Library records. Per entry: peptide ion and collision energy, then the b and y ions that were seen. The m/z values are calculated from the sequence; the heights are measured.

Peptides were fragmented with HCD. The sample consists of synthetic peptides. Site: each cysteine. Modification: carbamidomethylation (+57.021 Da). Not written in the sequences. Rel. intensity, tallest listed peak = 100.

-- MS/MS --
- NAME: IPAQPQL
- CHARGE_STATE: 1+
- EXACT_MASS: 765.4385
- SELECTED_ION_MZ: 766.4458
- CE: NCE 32
m/z | Int. | label
211.14 | 13 | b2
260.16 | 11 | y2
282.18 | 14 | b3
357.21 | 100 | y3
410.24 | 55 | b4
485.27 | 4 | y4
507.29 | 2 | b5
635.35 | 6 | b6
653.36 | 16 | y6

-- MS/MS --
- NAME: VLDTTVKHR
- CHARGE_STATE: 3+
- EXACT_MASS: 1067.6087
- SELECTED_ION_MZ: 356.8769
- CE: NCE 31
m/z | Int. | label
175.12 | 48 | y1
213.16 | 9 | b2
220.64 | 4 | y3++
270.17 | 6 | y4++
312.18 | 62 | y2
320.70 | 43 | y5++
371.22 | 79 | y6++
428.74 | 91 | y7++
429.23 | 27 | b4
440.27 | 100 | y3
485.28 | 59 | y8++
539.34 | 71 | y4
640.39 | 70 | y5
741.44 | 43 | y6
856.46 | 36 | y7

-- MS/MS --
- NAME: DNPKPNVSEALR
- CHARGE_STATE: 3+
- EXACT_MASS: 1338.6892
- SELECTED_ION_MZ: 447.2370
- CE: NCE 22
m/z | Int. | label
175.12 | 2 | y1
230.08 | 23 | b2
288.16 | 8 | y5++
288.20 | 3 | y2
337.70 | 1 | y6++
359.24 | 14 | y3
383.20 | 3 | b7++
426.71 | 1 | b8++
443.24 | 7 | y8++
488.28 | 22 | y4
507.29 | 4 | y9++
555.82 | 100 | y10++
575.31 | 35 | y5
666.32 | 10 | b6
674.38 | 2 | y6
765.39 | 4 | b7
885.48 | 17 | y8

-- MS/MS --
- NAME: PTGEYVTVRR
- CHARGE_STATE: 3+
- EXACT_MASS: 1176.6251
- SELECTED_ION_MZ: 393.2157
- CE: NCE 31
m/z | Int. | label
175.12 | 14 | y1
199.11 | 3 | b2
315.71 | 2 | y5++
397.24 | 17 | y6++
461.76 | 4 | y7++
490.27 | 49 | y8++
531.34 | 5 | y4
540.79 | 100 | y9++
630.40 | 3 | y5
793.47 | 2 | y6